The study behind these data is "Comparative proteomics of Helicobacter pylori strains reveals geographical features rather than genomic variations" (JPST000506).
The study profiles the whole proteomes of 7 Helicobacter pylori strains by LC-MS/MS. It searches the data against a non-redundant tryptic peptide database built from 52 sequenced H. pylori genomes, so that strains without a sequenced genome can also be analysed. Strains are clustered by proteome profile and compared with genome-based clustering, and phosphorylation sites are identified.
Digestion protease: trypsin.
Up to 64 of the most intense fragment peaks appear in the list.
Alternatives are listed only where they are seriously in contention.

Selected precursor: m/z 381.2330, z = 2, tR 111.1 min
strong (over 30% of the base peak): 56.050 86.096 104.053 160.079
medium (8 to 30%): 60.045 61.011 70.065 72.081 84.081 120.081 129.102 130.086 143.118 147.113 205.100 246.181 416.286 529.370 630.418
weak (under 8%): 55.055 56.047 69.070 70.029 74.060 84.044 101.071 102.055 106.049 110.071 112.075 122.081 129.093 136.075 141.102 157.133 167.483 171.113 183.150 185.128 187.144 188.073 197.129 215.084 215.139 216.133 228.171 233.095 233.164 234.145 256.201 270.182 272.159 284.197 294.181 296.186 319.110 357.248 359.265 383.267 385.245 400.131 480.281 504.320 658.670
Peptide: MTIGLVK
Assignment confidence: secure, 99%
Competing matches: -
Modified residues: none; Elemental formula: C34H64N8O9S; Calculated monoisotopic mass: 760.4517 Da; Error: -0.3 ppm; Matched intensity: 66%; Cleavages seen: 6 of 6; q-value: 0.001; Observed mass: 760.451 Da; Stretches of unproven order: none
What each peak is: 147.113 is y1 +K, 246.181 is y2 +V, 359.265 is y3 +L, 416.286 is y4 +G, 529.370 is y5 +I, 630.418 is y6 +T, 233.095 is b2 +MT, 129.102 is y1-18, 130.086 is y1-17, 228.171 is y2-18, 215.084 is b2-18, 205.100 is a2, 143.118 is internal IG-28, 171.113 is internal IG, 187.144 is internal TI-28, 197.129 is internal TI-18, 215.139 is internal TI, 270.182 is internal GLV, 272.159 is internal TIG, 284.197 is internal IGL, 383.267 is internal IGLV, 385.245 is internal TIGL, 72.081 is imm. V, 74.060 is imm. T, 84.081 is imm. K-17, 86.096 is imm. L/I, 104.053 is imm. M